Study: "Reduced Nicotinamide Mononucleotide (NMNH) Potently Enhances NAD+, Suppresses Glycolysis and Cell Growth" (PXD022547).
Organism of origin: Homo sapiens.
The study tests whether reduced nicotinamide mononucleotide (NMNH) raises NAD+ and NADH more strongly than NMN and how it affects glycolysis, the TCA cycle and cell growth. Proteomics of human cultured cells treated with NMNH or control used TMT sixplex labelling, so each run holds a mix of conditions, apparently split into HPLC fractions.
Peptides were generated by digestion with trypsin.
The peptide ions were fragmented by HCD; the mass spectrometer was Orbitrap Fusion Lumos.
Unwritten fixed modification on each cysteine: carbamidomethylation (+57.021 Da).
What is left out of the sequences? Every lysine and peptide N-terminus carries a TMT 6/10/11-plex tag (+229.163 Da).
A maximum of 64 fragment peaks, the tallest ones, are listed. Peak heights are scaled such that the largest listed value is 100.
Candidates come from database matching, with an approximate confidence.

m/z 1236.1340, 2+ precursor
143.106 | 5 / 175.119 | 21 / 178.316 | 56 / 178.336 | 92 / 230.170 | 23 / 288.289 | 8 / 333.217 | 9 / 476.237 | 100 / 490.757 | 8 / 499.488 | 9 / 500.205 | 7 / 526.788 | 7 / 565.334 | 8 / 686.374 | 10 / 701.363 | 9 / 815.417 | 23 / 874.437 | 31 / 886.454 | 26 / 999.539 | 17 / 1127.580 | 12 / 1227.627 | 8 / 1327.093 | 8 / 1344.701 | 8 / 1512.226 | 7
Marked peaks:
175.119: y1
874.437: y8
476.237: b2
686.374: b4
815.417: b5
886.454: b6
999.539: b7
333.217: a1
1227.627: precursor-NH3(2+)
230.170: cleaved tag
Candidate: MDPLEAIQLELDTVNAQADR, 0.90
Mods: only the fixed ones
Monoisotopic mass: 2470.2576 Da
Precursor error: -1.7 ppm
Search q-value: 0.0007
From protein: Testis-specific Y-encoded-like protein 1 (TSPYL1, Q9H0U9)
Residues the ladder does not order: M1-D2, P3-L4, Q8-D12, T13-D19